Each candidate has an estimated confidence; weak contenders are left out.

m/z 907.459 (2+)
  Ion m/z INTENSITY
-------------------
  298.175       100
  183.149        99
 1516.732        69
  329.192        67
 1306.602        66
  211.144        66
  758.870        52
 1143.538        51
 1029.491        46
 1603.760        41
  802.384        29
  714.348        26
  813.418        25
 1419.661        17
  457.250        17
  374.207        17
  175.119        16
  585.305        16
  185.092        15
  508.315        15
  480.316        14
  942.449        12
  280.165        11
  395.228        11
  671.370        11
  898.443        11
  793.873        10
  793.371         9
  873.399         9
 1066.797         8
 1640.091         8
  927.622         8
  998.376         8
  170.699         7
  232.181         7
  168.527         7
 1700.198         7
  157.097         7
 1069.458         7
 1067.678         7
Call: PISPIYNSEVEQQPGR
Posterior probability: 99%
Not ruled out: none close
Mods: none
Molecular formula: C79H124N22O27
Monoisotopic mass: 1812.9006 Da
Share of listed intensity explained: 92%
Bond coverage: 13 of 15
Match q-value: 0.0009
Observed mass: 1812.903 Da
Order not fixed by the main ion series: P1-I2, P14-G15
Ion assignments: [(157.097, "internal SP-CO"), (175.119, "y1"), (183.149, "a2"), (185.092, "internal SP"), (211.144, "b2"), (280.165, "b3-H2O"), (298.175, "b3"), (329.192, "y3"), (374.207, "internal PIY"), (395.228, "b4"), (457.250, "y4"), (480.316, "a5"), (508.315, "b5"), (585.305, "y5"), (671.370, "b6"), (714.348, "y6"), (758.870, "y13²⁺"), (793.371, "y14-H2O²⁺"), (793.873, "y14-NH3²⁺"), (802.384, "y14²⁺"), (813.418, "y7"), (898.443, "prec-H2O²⁺"), (942.449, "y8"), (1029.491, "y9"), (1143.538, "y10"), (1306.602, "y11"), (1419.661, "y12"), (1516.732, "y13"), (1603.760, "y14")]

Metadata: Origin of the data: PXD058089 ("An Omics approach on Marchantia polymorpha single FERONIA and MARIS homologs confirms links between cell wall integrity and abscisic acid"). Origin (species): Marchantia polymorpha. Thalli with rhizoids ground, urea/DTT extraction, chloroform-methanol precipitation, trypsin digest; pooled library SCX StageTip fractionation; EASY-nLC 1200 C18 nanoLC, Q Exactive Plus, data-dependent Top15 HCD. Sample details: run type: fraction series; material: thallus with rhizoids; pooled conditions: Tak-1, Tak-2, Mpfer-1, Mpmri-1; extract: strong cation exchange fractionation; fraction: SCX fraction 6. The digestion used trypsin. Fragmentation by HCD; spectra measured on Q Exactive Plus.